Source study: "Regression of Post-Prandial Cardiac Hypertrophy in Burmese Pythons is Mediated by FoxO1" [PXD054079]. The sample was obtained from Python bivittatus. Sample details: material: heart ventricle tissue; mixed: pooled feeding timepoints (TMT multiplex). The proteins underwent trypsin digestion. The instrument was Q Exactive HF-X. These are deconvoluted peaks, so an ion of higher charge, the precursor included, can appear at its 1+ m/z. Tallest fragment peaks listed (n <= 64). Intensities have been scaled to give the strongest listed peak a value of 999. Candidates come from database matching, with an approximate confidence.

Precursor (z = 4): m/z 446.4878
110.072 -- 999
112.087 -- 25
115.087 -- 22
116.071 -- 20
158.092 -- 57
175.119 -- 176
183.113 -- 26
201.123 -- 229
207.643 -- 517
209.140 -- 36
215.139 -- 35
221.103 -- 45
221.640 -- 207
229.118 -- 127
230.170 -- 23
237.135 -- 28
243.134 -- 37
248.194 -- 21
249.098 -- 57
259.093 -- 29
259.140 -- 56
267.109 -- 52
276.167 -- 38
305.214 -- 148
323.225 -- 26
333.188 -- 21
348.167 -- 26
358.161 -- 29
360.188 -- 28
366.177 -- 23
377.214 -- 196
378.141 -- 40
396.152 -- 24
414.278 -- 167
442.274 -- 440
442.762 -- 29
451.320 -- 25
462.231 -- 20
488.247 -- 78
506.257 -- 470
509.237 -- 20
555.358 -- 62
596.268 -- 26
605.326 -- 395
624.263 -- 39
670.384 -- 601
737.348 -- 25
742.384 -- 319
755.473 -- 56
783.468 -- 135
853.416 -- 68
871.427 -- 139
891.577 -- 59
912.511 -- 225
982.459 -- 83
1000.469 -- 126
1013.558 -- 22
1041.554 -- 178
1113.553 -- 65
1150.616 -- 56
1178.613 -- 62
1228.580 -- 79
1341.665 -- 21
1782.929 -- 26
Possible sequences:
1) [+304.2071]-HLDLEEHVETTR, secure, 99%
Modifications: a TMTpro tag on the N-terminus
Cleavages seen: 11 of 11
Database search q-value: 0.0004
Protein match: RNA-binding protein 20 (RBM20, A0A9F2REA0)
Protein's organism: Python bivittatus
Order not shown by the fragments: none
Explained peaks:
110.072 -- 999 (Imm-H)
112.087 -- 25 (Imm-R-NH3)
115.087 -- 22 (n/a)
116.071 -- 20 (n/a)
158.092 -- 57 (y1-NH3+)
175.119 -- 176 (y1+)
183.113 -- 26 (n/a)
201.123 -- 229 (int(LD-CO))
207.643 -- 517 (n/a)
209.140 -- 36 (int(HV-CO))
215.139 -- 35 (int(LE-CO))
221.103 -- 45 (n/a)
221.640 -- 207 (b1++)
229.118 -- 127 (int(LD))
230.170 -- 23 (n/a)
237.135 -- 28 (int(HV))
243.134 -- 37 (int(LE))
248.194 -- 21 (n/a)
249.098 -- 57 (int(EH-H2O))
259.093 -- 29 (int(EE))
259.140 -- 56 (y2-NH3+)
267.109 -- 52 (int(EH))
276.167 -- 38 (y2+)
305.214 -- 148 (cleaved tag)
323.225 -- 26 (n/a)
333.188 -- 21 (n/a)
348.167 -- 26 (int(EHV-H2O))
358.161 -- 29 (int(DLE))
360.188 -- 28 (y3-NH3+)
366.177 -- 23 (int(EHV))
377.214 -- 196 (y3+)
378.141 -- 40 (int(EEH-H2O))
396.152 -- 24 (int(EEH))
414.278 -- 167 (a1+)
442.274 -- 440 (b1+)
442.762 -- 29 (n/a)
451.320 -- 25 (n/a)
462.231 -- 20 (n/a)
488.247 -- 78 (y4-H2O+)
506.257 -- 470 (y4+)
509.237 -- 20 (int(LEEH))
555.358 -- 62 (b2+)
596.268 -- 26 (n/a)
605.326 -- 395 (y5+)
624.263 -- 39 (n/a)
670.384 -- 601 (b3+)
737.348 -- 25 (n/a)
742.384 -- 319 (y6+)
755.473 -- 56 (a4+)
783.468 -- 135 (b4+)
853.416 -- 68 (y7-H2O+)
871.427 -- 139 (y7+)
891.577 -- 59 (n/a)
912.511 -- 225 (b5+)
982.459 -- 83 (y8-H2O+)
1000.469 -- 126 (y8+)
1013.558 -- 22 (a6+)
1041.554 -- 178 (b6+)
1113.553 -- 65 (y9+)
1150.616 -- 56 (a7+)
1178.613 -- 62 (b7+)
1228.580 -- 79 (y10+)
1341.665 -- 21 (y11+)
1782.929 -- 26 (prec+)